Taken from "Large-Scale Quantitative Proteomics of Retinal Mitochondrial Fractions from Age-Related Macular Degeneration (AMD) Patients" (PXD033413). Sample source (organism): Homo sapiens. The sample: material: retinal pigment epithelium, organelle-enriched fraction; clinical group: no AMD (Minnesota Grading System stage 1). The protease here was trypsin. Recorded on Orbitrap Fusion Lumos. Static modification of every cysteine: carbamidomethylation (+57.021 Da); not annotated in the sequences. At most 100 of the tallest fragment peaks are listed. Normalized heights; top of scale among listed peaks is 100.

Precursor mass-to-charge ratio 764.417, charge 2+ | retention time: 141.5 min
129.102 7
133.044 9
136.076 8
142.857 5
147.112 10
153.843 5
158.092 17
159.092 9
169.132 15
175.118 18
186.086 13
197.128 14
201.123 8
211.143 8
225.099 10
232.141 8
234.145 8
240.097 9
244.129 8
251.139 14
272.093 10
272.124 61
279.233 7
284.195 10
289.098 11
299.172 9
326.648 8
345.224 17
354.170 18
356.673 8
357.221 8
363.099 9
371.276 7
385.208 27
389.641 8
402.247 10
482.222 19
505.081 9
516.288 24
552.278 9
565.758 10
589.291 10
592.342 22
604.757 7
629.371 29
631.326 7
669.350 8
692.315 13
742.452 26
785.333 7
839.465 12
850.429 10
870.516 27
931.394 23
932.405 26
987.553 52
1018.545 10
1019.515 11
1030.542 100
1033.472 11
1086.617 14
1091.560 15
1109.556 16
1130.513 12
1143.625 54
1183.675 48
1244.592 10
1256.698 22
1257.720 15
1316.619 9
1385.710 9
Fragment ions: y8 = 1030.542 | b3 = 272.124 | y9 = 1143.625 | y5 = 629.371 | y7 = 870.516 | b4 = 385.208 | y6 = 742.452 | y4 = 516.288 | y10 = 1256.698 | y1 = 175.118 | y1-NH3 = 158.092 | b10-NH3 = 1109.556 | y3 = 402.247 | immonium C(cam) = 133.044 | a3 = 244.129
Suggested sequence: DGVLLCQLLNNLR - 99%
Theoretical neutral mass: 1526.8239 Da
Bond coverage: 9 of 12
Protein match: Guanine nucleotide exchange factor VAV3 (VAV3, Q9UKW4)
Neutral mass: 1526.819 Da
Stretches of unproven order: D1-V3, N11-L12